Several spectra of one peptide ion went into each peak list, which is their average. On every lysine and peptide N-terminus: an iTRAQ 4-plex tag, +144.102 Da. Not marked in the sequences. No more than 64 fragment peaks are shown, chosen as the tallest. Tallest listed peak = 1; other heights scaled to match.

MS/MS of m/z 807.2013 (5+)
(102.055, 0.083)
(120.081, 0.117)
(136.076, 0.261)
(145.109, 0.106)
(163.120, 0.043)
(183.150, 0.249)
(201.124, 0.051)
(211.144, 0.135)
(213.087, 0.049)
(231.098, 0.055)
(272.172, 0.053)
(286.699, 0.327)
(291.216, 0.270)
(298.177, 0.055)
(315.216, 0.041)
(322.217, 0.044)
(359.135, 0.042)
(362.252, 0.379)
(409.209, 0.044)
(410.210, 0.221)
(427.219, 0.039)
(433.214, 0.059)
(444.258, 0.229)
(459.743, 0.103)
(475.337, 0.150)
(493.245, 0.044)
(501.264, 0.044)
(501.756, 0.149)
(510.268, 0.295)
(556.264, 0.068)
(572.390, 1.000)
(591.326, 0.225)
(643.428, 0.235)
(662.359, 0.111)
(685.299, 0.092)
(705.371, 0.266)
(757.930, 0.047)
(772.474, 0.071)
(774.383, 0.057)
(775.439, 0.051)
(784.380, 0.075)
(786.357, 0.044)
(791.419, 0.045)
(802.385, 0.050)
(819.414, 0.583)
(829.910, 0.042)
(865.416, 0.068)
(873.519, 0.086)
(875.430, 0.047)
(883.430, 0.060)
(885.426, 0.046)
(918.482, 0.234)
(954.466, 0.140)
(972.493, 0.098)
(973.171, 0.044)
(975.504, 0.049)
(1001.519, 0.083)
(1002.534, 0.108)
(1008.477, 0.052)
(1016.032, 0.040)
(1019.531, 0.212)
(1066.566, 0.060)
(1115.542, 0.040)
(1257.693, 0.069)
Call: VAEFNNVTPLSEEEVTSVKDMS[Phospho]PSAETEAPLAK (75%); VAEFNNVTPLSEEEVTS[Phospho]VKDMSPSAETEAPLAK (15%)
The fragments leave the site open.
Matched peaks (first sequence):
y1 291.216
y2 362.252
y3 475.337
y4 572.390
y4^2 286.699
y5 643.428
y5^2 322.217
y6 772.474
y7 873.519
y11 1257.693
y18^2 1115.542
b2 315.216
b3 444.258
b4 591.326
b5 705.371
b6 819.414
b7 918.482
b8 1019.531
y17-H3PO4^2 1016.032
y18-H3PO4^2 1066.566
b6-NH3 802.385
b8-H2O 1001.519
a6 791.419
int(PL-CO) 183.150
int(VT) 201.124
int(PL) 211.144
int(ET-H2O) 213.087
int(ET) 231.098
int(VTP) 298.177
int(PLSE) 427.219
int(PLSEE) 556.264
int(PLSEEE) 685.299
immonium E 102.055
immonium F 120.081
whole tag 145.109

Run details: Organism of origin: Mus musculus. Fragmentation technique: HCD.